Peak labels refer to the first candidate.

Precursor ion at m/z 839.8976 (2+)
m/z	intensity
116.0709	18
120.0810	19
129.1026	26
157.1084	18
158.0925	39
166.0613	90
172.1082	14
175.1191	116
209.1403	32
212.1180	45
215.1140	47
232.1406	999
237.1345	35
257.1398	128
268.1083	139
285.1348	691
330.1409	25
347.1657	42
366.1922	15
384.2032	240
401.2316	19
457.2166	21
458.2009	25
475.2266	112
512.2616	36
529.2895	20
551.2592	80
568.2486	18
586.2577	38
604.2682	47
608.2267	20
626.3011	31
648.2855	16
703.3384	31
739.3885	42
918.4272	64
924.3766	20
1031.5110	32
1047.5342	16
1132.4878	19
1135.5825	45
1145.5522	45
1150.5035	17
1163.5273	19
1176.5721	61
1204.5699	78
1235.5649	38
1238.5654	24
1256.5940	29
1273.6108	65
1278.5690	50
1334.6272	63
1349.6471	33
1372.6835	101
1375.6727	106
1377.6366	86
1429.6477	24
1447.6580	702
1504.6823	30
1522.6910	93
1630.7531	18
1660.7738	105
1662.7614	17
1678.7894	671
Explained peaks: no assignments
Candidate sequences: unknown
Observed mass: 1677.781 Da

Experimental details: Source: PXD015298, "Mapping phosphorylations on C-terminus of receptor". Sample details: organism: Spodoptera frugiperda; extract: in-gel tryptic digest. Proteins were proteolysed with trypsin. The instrument used was Q Exactive HF. Where isotope peaks gave a fragment's charge, it was converted to its singly charged m/z.